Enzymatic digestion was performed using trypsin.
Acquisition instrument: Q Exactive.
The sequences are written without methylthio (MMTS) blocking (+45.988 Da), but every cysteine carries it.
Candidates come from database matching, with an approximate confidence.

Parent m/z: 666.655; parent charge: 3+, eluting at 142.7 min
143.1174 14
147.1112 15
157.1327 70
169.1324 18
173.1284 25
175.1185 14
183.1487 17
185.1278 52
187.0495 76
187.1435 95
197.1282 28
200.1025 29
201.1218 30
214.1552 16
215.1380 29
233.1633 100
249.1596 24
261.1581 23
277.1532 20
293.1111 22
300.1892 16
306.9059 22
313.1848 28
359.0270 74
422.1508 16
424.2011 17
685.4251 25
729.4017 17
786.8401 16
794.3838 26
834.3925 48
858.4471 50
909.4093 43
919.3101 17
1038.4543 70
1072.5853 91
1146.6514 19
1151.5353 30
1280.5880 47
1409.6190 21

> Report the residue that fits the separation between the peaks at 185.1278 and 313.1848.
The match is glutamine (Q): gap 128.0570, residue mass 128.0586.

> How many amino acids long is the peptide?
It has 16 residues.

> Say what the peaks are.
| m/z | ion |
|---|---|
| 147.1112 | y1+ +K |
| 424.2011 | y3+ +CK |
| 794.3838 | y6+ +LQE |
| 909.4093 | y7+ +D |
| 1038.4543 | y8+ +E |
| 1151.5353 | y9+ +L |
| 1280.5880 | y10+ +E |
| 1409.6190 | y11+ +E |
| 786.8401 | y12++ +Y |
| 185.1278 | b2+ +LA |
| 313.1848 | b3+ +Q |
| 157.1327 | a2+ |
| 422.1508 | int YEE |

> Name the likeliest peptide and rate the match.
LAQLYEELEDLQECKK
Match confidence: confident
Also possible: n/a

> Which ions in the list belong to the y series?
y1, y3, y6, y7, y8, y9, y10, y11 and y12.

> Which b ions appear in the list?
b2 and b3.